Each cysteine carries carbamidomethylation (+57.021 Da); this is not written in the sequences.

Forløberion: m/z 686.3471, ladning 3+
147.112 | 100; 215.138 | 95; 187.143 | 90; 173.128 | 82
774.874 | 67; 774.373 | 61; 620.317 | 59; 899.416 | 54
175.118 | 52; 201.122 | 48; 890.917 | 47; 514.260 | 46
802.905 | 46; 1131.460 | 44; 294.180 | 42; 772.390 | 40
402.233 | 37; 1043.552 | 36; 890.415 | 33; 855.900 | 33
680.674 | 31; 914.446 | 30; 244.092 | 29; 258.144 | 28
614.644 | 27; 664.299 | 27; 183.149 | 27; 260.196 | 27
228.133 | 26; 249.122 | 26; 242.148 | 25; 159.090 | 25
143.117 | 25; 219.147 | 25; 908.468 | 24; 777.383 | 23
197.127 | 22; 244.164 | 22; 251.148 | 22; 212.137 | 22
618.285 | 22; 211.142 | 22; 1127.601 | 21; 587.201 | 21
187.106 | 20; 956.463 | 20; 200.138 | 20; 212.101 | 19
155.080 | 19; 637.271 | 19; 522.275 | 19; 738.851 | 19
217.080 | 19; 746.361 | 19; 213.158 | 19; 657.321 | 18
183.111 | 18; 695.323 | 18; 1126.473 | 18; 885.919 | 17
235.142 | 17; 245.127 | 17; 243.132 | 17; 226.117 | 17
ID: ERIDARNELESYAYSLK
Assignment confidence: 90%
Theoretical neutral mass: 2056.0225 Da
Mass error: -1.5 ppm
Intensity explained: 29%
Backbone bonds with an ion: 7 of 16
From protein: Endoplasmic reticulum chaperone BIP (HSPA5, A0A671V0X6)
Residues: 563-579
Measured neutral mass: 2056.019 Da
Order taken from the database: E1-D4, A5-S11
Marked peaks: 147.11 -> y1 | 249.12 -> b4-NH3++ | 260.20 -> y2 | 514.26 -> b4 | 657.32 -> b11++ | 680.67 -> precursor-NH3+++ | 738.85 -> b12++ | 772.39 -> y13++ | 774.37 -> b13++ | 774.87 -> b13++ 13C | 855.90 -> b14++ | 890.42 -> b15-H2O++ | 890.92 -> b15-NH3++ | 899.42 -> b15++

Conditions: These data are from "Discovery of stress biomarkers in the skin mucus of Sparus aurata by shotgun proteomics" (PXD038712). This one is from Sparus aurata. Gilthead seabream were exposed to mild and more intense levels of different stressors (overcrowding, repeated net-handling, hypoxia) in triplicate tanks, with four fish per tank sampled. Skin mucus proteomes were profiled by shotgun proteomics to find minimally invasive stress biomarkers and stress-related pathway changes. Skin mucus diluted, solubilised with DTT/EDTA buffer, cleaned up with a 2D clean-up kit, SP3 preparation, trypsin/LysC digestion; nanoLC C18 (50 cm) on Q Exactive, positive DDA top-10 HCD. Experimental condition: material: skin mucus; treatment: hypoxia. The sample was digested using trypsin. Instrument used: Q Exactive.